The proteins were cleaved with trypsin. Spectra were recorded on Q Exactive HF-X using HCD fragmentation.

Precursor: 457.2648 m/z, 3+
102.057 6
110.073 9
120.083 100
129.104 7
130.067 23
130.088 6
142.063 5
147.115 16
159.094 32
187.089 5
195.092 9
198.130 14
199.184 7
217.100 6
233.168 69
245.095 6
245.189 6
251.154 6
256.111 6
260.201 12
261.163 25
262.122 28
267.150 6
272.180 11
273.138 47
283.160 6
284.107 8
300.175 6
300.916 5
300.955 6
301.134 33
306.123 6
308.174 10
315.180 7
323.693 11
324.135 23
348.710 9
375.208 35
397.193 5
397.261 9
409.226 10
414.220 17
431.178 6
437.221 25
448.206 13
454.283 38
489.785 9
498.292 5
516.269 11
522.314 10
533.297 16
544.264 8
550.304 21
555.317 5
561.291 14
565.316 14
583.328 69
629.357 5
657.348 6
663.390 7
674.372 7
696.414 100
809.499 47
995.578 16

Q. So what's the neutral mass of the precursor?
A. Mass (neutral) 1368.773 Da, computed as (m/z − 1.00728) × 3.

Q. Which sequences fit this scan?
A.
1. LFNWLLEGHIK (confidence 99%)

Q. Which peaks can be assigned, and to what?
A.
mz,ion
102.057,immonium E
110.073,immonium H
120.083,immonium F
129.104,y1-H2O
130.088,y1-NH3
147.115,y1
159.094,immonium W
195.092,int GH
233.168,a2
251.154,int HI
260.201,y2
261.163,b2
262.122,int FN
272.180,int WL-CO
273.138,int NW-CO
283.160,y5-H2O²⁺
300.175,int WL
301.134,int NW
306.123,int EGH-H2O
308.174,int GHI
324.135,int EGH
348.710,y6²⁺
375.208,b3
397.261,y3
414.220,int NWL
437.221,int LEGH
448.206,int FNW
454.283,y4
489.785,y8-NH3²⁺
498.292,y8²⁺
533.297,a4
544.264,b4-NH3
555.317,y9²⁺
561.291,b4
565.316,y5-H2O
583.328,y5
657.348,b5-NH3
674.372,b5
696.414,y6
809.499,y7
995.578,y8

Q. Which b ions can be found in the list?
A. b2, b3, b4 and b5.

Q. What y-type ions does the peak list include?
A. y1, y2, y3, y4, y5, y6, y7, y8 and y9.

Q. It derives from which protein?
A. Quinone oxidoreductase (BTBSAS_160049, A0A1D2L2M9, Brochothrix thermosphacta), residues 280 to 290.

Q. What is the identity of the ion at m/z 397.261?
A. m/z 397.261, ion y3, the last 3 residues (HIK), charge 1+.